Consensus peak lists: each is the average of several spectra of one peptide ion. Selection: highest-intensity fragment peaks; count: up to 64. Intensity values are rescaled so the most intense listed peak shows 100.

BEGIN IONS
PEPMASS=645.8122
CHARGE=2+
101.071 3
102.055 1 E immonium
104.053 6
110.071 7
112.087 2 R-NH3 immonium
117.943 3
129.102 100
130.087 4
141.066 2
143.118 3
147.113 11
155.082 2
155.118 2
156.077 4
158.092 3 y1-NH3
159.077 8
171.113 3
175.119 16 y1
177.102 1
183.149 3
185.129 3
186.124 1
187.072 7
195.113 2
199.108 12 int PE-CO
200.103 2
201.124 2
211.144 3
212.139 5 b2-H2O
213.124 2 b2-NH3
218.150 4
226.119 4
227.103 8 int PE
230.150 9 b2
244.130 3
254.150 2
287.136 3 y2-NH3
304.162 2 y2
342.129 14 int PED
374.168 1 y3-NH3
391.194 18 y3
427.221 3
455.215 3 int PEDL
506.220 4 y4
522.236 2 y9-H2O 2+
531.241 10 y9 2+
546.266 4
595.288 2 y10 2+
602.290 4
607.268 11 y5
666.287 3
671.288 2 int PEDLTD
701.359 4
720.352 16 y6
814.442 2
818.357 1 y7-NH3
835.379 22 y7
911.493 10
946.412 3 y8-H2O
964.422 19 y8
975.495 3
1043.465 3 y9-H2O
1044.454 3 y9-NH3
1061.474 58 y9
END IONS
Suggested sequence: TKPEDLTDSER
Confidence: 99%
Could also be: -
Modified residues: none
Molecular formula: C52H87N15O23
Calculated monoisotopic mass: 1289.6099 Da
Taxon: Escherichia coli
Order not shown by the fragments: none

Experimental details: Organism: Escherichia coli. Precursor fragmentation: HCD.